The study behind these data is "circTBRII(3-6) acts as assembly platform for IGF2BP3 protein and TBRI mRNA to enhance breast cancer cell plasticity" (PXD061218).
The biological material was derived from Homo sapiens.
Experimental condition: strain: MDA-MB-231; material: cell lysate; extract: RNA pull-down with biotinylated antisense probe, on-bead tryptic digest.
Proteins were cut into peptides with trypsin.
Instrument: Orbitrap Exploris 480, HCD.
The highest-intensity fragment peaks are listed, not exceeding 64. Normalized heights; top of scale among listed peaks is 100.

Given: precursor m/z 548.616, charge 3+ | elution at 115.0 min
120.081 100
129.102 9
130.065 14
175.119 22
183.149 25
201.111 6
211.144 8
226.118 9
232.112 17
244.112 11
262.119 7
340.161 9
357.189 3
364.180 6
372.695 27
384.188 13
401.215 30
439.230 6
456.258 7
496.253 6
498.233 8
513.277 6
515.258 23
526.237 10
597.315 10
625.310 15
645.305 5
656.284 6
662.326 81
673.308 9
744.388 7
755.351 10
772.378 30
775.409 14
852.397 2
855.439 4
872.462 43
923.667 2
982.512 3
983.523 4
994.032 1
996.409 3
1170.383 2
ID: VPQNWFPIFNPER [99%]
Mods: none; Elemental formula: C79H110N20O19; Theoretical neutral mass: 1642.8256 Da; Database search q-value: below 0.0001; From protein: Mitochondrial genome maintenance exonuclease 1 (MGME1, Q9BQP7); Order taken from the database: V1-N4, P11-E12
Peak annotations: [(175.12, "y1"), (401.22, "y3"), (201.11, "y3++"), (515.26, "y4"), (662.33, "y5"), (775.41, "y6"), (872.46, "y7"), (439.23, "b4"), (625.31, "b5"), (772.38, "b6"), (982.51, "b8"), (384.19, "y3-NH3"), (498.23, "y4-NH3"), (645.31, "y5-NH3"), (855.44, "y7-NH3"), (755.35, "b6-NH3"), (852.40, "b7-NH3"), (597.32, "a5"), (744.39, "a6"), (183.15, "internal-PI-CO"), (211.14, "internal-PI"), (226.12, "internal-PQ"), (262.12, "internal-FN"), (340.16, "internal-PQN"), (673.31, "internal-PQNWF"), (120.08, "Imm-F"), (983.52, "b8 isotope")]